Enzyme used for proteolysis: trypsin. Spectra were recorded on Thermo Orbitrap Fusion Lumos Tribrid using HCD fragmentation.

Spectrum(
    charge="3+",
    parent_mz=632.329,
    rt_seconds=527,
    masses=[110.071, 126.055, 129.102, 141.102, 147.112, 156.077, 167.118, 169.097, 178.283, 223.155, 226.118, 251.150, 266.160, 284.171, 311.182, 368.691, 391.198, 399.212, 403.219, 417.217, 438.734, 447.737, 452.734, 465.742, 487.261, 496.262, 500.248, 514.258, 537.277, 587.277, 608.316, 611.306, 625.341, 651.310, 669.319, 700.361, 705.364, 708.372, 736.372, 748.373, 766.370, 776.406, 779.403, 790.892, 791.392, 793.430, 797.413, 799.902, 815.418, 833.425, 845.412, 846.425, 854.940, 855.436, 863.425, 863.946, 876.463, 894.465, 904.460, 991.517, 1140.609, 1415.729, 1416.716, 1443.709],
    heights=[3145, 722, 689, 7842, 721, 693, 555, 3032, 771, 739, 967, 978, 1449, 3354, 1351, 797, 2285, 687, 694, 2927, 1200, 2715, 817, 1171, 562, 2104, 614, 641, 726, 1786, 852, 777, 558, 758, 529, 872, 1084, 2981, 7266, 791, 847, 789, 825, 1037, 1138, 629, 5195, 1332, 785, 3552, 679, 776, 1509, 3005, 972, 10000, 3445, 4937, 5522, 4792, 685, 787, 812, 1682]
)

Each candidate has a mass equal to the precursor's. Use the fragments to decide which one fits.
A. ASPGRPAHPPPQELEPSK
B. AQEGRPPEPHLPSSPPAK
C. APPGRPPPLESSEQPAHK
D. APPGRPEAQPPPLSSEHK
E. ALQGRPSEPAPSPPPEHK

D, namely APPGRPEAQPPPLSSEHK.

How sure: 99%
Annotation: 110.071 [imm H]; 129.102 [y1-H2O]; 141.102 [a2]; 147.112 [y1]; 169.097 [b2]; 226.118 [internal QP]; 266.160 [y2-H2O]; 284.171 [y2]; 311.182 [internal PGR]; 399.212 [y7++]; 438.734 [y8-H2O++]; 447.737 [y8++]; 452.734 [b9++]; 487.261 [y9-H2O++]; 496.262 [y9++]; 500.248 [y4]; 537.277 [internal PGRPE]; 587.277 [y5]; 608.316 [internal PGRPEA]; 611.306 [internal PPLSSE]; 651.310 [internal PLSSEH]; 700.361 [y6]; 705.364 [b7]; 776.406 [b8]; 779.403 [y7-H2O]; 797.413 [y7]; 815.418 [y15++]; 854.940 [y16-H2O++]; 855.436 [y16-NH3++]; 863.946 [y16++]; 876.463 [y8-H2O]; 894.465 [y8]; 904.460 [b9]; 991.517 [y9]; 1416.716 [y13]